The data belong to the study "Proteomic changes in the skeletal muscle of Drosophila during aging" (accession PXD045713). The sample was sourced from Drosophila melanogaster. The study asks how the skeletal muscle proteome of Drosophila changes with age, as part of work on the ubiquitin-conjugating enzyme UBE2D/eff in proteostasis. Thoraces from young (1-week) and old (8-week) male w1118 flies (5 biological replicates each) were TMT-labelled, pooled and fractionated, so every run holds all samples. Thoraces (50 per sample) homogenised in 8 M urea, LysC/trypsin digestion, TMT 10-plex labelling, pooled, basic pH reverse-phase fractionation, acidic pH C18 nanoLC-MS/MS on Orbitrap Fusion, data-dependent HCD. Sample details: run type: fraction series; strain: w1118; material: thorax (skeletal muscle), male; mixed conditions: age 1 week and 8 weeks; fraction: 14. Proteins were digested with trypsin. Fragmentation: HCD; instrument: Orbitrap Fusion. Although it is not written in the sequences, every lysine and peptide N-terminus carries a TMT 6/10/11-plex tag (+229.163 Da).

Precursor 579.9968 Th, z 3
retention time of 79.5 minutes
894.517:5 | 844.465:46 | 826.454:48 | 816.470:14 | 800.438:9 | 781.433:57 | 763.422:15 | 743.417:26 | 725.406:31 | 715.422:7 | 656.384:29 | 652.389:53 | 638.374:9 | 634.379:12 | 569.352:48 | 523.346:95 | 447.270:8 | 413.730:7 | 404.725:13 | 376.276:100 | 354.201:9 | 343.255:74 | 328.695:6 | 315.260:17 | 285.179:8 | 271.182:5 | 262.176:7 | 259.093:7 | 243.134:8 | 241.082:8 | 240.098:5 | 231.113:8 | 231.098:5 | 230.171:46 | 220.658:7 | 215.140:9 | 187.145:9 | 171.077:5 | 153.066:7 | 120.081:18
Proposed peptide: LPESSTIEEFK - secure, 99%
Modifications: only the fixed ones
Formula: C73[13C]8H130N14[15N]2O25
Monoisotopic mass: 1736.9602 Da
Intensity explained: 89%
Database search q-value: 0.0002
Residues the ladder does not order: P2-E3
Matched peaks: Imm-F at 120.081; TI-28 internal at 187.145; TI internal at 215.140; cleaved tag at 230.171; EE-28 internal at 231.098; EE-18 internal at 241.082; IE internal at 243.134; EE internal at 259.093; y2^2 at 262.176; a1 at 315.260; b1 at 343.255; y1 at 376.276; y2 at 523.346; b3 at 569.352; y3-18 at 634.379; b4-18 at 638.374; y3 at 652.389; b4 at 656.384; a5 at 715.422; b5-18 at 725.406; b5 at 743.417; y4-18 at 763.422; y4 at 781.433; a6 at 816.470; b6-18 at 826.454; b6 at 844.465; y5 at 894.517